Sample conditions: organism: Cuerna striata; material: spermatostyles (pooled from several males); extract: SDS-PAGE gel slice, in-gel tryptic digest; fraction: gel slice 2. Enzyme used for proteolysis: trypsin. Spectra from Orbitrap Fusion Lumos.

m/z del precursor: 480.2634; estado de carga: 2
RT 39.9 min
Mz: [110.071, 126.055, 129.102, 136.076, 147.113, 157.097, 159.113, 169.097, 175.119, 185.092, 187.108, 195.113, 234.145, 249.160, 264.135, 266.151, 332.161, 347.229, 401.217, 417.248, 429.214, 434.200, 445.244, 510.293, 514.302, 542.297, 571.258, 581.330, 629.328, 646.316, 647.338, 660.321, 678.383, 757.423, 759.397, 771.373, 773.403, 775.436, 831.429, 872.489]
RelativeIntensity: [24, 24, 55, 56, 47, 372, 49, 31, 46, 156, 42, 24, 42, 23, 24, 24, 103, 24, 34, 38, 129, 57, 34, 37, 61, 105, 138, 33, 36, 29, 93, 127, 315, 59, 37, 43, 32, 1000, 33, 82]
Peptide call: SPPPAYISK - high
Monoisotopic mass: 958.5124 Da; Explained intensity: 75%; Bonds covered: 8 of 8; Precursor neutral mass: 958.512 Da; Order not fixed by the main ion series: none
Ions assigned: y1-H2O at 129.102, immonium Y at 136.076, y1 at 147.113, a2 at 157.097, internal PA at 169.097, b2 at 185.092, internal PP at 195.113, y2 at 234.145, b3-H2O at 264.135, internal PPA at 266.151, internal PAY at 332.161, y3 at 347.229, internal PPAY at 429.214, internal PAYI at 445.244, y4 at 510.293, internal PPAYI at 542.297, y5 at 581.330, internal PPAYIS at 629.328, y6 at 678.383, y7-H2O at 757.423, y7 at 775.436, y8 at 872.489